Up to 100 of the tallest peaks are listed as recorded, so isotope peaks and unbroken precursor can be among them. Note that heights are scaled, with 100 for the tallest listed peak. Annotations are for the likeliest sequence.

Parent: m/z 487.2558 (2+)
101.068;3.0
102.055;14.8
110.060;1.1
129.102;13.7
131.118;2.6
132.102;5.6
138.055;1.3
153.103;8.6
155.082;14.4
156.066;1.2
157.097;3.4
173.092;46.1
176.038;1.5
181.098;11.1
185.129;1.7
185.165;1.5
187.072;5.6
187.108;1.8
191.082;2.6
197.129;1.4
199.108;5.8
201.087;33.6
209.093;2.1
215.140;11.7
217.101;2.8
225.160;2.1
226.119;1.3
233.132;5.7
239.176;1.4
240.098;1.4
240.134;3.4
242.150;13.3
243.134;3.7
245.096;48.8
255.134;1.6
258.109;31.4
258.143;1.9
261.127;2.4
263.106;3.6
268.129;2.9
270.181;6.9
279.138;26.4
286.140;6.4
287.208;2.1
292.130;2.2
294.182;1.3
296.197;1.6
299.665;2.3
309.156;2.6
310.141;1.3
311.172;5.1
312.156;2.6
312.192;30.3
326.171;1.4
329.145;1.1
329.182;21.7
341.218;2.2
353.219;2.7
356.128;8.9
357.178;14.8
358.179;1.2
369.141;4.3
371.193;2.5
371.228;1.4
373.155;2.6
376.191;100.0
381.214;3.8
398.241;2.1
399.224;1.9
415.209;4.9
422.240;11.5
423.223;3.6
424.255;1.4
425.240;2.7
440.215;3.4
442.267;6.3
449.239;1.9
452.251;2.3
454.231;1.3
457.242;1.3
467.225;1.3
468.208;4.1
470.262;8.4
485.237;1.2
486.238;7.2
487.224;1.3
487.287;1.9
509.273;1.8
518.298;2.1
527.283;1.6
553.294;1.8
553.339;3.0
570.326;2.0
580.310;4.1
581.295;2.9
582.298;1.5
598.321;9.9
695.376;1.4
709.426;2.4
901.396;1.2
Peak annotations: 132.10 = y1 | 279.14 = y2 | 376.19 = y3 | 201.09 = b2 | 258.11 = b3 | 357.18 = b4 | 470.26 = b5 | 598.32 = b6 | 695.38 = b7 | 215.14 = y2-CH4SO | 261.13 = y2-H2O | 312.19 = y3-CH4SO | 358.18 = y3-H2O | 486.24 = y4-H2O | 553.34 = y5-CH4SO | 709.43 = y7-CH4SO | 240.10 = b3-H2O | 452.25 = b5-H2O | 580.31 = b6-H2O | 581.30 = b6-NH3 | 173.09 = a2 | 329.18 = a4 | 442.27 = a5 | 570.33 = a6 | 129.10 = internal GV-CO | 157.10 = internal GV | 187.07 = internal EG | 217.10 = internal PM[Oxidation]-CO | 226.12 = internal QP | 242.15 = internal LQ | 245.10 = internal PM[Oxidation] | 268.13 = internal EGV-H2O | 270.18 = internal GVL | 286.14 = internal EGV | 341.22 = internal VLQ | 373.16 = internal QPM[Oxidation] | 398.24 = internal GVLQ | 399.22 = internal EGVL | 102.06 = E immonium | 582.30 = b6-NH3 M+1
Proposed peptide: AEGVLQPM[Oxidation]I
Estimated probability: 99%
Modified residues: oxidation on M8; Elemental formula: C42H72N10O14S; Monoisotopic mass: 972.4950 Da; Error: +2.1 ppm; Intensity explained: 73%; Bond coverage: 7 of 8; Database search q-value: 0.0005; Taxon: Homo sapiens; Order not shown by the fragments: A1-E2

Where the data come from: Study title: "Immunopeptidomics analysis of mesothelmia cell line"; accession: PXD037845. organism=Homo sapiens. Proteolytic digestion was not part of the sample preparation. Tandem mass spectra were obtained on Orbitrap Fusion.